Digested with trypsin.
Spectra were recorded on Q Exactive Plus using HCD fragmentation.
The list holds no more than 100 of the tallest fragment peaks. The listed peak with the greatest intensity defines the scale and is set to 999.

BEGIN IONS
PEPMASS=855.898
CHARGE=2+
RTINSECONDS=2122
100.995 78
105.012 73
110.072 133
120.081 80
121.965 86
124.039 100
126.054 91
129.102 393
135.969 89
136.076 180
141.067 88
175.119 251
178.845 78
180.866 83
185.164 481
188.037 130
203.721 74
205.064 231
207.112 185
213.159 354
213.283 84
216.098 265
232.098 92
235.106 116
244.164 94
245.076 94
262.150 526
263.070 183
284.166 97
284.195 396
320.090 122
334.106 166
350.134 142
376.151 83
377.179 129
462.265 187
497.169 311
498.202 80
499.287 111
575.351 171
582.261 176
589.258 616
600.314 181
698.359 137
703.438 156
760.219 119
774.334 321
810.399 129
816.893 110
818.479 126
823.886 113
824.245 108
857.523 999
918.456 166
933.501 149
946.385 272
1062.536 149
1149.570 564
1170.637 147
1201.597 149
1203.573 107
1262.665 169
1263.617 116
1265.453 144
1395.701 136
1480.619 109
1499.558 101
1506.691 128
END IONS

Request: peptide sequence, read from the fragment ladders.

The neutral mass is 1709.781 Da for the 2+ precursor at m/z 855.898.

y series, read from the C-terminus, starting from water plus a proton (19.018):
y1 175.119: +156.101 = R
y2 262.150: +87.031 = S
y4 462.265: +200.115 = a gap that may be L/I + S, or T + V (this step gives no order)
y5 575.351: +113.086 = L/I
y6 703.438: +128.087 = K
y7 818.479: +115.041 = D
y8 933.501: +115.022 = D
y9 1062.536: +129.035 = E
y10 1149.570: +87.034 = S
y11 1262.665: +113.095 = L/I
From the last y ion to the intact peptide (MH+): 448.12 = a stretch of undetermined residues

b series from the N-terminal end, starting value H+ (1.007):
b2 205.064: +204.057 = a gap that may be C + T, or G + M(+15.99) (this step gives no order)
b3 320.090: +115.026 = D

From b 320.090, y 1262.665 and the neutral mass: 129.04 = E

So far the sequence reads <gap 204.057>DELSEDDKL<gap 200.115>SR, with masses in place of the unread parts. L = Leu or Ile.

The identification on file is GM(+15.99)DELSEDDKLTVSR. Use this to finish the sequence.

204.057 Da is GM(+15.99), whose residues add up to 204.057.
200.115 Da is TV, whose residues add up to 200.116.
Peptide mass: 1709.778 Da (calculated).

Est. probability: 99%
Marked peaks:
175.12: y1
262.15: y2
462.27: y4
575.35: y5
703.44: y6
818.48: y7
933.50: y8
1062.54: y9
1149.57: y10
1262.67: y11
205.06: b2
320.09: b3
141.07: b2-CH4SO